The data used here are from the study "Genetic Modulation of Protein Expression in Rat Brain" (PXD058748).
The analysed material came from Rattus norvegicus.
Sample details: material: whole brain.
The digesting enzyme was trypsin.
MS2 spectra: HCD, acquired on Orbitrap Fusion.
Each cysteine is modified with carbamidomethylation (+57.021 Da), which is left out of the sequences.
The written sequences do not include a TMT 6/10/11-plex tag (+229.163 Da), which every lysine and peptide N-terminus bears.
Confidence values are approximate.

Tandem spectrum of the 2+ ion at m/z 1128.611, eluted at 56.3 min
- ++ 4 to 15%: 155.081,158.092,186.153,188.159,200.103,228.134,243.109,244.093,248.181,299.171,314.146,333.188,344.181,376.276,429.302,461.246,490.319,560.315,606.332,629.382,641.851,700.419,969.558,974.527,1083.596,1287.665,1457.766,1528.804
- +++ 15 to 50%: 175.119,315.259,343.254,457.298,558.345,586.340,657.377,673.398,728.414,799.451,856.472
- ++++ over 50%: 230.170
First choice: LNEAAAGLNQAATELVQASR, 0.99
Modifications: only the fixed ones
Formula: C92[13C]4H163N28[15N]O33
Neutral mass: 2255.207 Da
Assigned peaks: 175.119 y(1), 333.188 y(3), 461.246 y(4), 560.315 y(5), 673.398 y(6), 974.527 y(9), 1287.665 y(12), 1457.766 y(14), 1528.804 y(15), 343.254 b(1), 457.298 b(2), 586.340 b(3), 657.377 b(4), 728.414 b(5), 799.451 b(6), 856.472 b(7), 969.558 b(8), 1083.596 b(9), 158.092 y(1)-NH3, 315.259 a(1), 429.302 a(2), 558.345 a(3), 629.382 a(4), 700.419 a(5), 200.103 int QA, 228.134 int LN, 243.109 int NQ, 244.093 int NE, 299.171 int VQA, 314.146 int NQA, 344.181 int TEL, 230.170 tag ion